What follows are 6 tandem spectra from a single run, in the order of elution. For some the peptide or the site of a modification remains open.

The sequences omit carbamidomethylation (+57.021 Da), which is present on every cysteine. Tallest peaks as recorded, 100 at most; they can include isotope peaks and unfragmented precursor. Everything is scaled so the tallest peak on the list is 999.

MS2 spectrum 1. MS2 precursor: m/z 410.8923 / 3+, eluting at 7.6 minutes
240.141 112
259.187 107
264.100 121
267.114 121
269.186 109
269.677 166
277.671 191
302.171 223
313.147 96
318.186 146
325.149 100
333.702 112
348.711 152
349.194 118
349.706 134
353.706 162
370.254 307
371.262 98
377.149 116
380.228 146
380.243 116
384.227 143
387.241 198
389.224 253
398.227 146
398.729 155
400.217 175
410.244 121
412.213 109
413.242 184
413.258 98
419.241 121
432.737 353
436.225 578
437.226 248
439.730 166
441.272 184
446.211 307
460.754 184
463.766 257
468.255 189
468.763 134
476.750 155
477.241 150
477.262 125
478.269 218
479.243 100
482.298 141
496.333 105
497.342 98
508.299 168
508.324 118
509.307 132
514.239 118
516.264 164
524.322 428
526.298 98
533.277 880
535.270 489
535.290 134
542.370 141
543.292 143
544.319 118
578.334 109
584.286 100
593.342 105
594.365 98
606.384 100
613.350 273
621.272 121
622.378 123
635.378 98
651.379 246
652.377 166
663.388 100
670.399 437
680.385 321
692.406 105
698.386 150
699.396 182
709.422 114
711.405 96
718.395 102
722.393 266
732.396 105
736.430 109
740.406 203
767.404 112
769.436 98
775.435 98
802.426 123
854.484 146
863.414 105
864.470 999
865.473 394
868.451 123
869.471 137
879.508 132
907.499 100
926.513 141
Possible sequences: none found

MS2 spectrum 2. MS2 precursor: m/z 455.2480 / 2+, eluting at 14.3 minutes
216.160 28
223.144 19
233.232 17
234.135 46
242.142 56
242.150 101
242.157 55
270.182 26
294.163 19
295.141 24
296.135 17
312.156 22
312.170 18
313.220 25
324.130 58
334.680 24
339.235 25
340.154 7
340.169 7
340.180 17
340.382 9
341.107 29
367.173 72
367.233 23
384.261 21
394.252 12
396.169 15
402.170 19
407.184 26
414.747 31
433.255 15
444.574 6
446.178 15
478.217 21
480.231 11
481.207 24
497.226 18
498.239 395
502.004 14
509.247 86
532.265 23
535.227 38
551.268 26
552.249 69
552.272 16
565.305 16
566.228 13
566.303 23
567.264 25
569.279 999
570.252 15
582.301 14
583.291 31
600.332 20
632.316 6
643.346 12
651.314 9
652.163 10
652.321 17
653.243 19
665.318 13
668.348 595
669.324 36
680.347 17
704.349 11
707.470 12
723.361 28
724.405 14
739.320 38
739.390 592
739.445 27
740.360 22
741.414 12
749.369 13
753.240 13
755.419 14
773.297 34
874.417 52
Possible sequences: none found

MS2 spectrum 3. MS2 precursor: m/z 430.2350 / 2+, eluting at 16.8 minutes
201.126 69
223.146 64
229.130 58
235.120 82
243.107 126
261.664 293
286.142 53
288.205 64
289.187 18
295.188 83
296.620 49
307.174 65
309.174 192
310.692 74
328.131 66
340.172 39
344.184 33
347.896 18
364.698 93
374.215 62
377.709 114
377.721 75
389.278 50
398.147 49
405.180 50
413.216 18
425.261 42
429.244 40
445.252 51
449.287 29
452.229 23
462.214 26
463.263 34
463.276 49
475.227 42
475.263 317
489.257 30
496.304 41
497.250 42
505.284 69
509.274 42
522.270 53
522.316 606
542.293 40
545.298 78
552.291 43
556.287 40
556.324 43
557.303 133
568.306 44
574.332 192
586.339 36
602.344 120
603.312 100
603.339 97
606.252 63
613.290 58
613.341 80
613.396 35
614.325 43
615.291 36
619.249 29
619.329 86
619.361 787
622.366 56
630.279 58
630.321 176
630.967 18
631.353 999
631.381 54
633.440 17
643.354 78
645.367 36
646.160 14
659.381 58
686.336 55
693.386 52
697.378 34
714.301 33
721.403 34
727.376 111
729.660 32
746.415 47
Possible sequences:
* DLGVTQAR (very likely)
Calculated monoisotopic mass: 858.4559 Da; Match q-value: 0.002
Matched peaks: y6+ (631.353) | y4+ (475.263) | y5+ (574.332) | y5-NH3+ (557.303) | y6-H2O+ (613.341) | a2+ (201.126) | y6-H2O++ (307.174) | y3+ (374.215) | y2-NH3+ (229.130) | b3+ (286.142) | y5-H2O+ (556.324)

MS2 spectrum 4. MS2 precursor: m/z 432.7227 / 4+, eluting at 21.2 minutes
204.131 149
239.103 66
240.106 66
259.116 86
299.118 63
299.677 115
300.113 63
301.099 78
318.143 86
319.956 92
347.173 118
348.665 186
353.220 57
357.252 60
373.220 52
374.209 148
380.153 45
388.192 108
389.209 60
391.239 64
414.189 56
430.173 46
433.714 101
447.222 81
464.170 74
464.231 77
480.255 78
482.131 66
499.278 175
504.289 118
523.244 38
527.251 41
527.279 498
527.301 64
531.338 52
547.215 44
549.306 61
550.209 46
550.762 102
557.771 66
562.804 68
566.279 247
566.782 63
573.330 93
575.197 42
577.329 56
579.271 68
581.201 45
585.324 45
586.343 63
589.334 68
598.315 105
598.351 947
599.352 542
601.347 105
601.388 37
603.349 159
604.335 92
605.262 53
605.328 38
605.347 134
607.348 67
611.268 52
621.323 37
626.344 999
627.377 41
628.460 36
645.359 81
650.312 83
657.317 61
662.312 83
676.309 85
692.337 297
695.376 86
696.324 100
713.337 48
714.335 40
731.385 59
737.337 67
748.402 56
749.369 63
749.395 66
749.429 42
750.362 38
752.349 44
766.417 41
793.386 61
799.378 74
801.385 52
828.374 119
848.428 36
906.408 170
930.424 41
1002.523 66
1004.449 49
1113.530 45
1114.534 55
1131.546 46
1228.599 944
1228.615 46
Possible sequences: unknown

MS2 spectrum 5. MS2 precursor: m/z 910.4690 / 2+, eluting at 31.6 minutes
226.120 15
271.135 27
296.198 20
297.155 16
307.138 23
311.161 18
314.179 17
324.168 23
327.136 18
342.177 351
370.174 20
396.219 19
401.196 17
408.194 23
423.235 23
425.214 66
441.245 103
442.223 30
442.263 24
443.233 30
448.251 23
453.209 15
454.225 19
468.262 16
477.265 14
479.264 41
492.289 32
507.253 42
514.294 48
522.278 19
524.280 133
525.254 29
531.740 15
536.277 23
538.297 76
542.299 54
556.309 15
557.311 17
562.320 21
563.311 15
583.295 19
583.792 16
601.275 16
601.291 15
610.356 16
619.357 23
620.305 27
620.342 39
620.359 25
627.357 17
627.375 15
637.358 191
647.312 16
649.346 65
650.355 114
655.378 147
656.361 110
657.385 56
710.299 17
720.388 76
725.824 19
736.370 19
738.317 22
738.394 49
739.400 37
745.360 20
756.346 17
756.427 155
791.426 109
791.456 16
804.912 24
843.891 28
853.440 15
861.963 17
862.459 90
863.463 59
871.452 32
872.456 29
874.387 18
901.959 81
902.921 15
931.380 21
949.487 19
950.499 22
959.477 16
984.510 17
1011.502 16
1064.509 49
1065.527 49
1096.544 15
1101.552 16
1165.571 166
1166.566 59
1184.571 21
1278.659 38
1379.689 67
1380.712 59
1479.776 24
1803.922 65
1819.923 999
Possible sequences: no reliable match

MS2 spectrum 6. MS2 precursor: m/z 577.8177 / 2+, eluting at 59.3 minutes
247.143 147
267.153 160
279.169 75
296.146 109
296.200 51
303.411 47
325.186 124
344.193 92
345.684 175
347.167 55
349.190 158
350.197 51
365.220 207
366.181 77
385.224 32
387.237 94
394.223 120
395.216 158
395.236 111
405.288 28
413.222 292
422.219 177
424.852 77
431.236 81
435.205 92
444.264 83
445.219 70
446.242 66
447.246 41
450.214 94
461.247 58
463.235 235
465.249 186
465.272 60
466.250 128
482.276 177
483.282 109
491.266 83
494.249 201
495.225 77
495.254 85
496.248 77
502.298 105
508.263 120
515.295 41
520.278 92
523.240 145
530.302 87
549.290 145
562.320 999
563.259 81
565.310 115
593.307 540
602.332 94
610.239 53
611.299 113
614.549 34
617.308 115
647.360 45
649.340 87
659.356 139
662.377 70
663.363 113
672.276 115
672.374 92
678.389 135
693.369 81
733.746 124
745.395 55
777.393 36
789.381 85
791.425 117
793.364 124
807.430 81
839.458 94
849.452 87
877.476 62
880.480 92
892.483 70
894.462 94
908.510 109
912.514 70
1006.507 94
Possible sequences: unidentified

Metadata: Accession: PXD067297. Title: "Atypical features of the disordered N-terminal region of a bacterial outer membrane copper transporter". The sample material stems from Caulobacter vibrioides NA1000. Conditions of this sample: strain: NA1000; medium: PYE. Proteolysis: trypsin. The mass spectrometer used for acquisition was timsTOF Pro.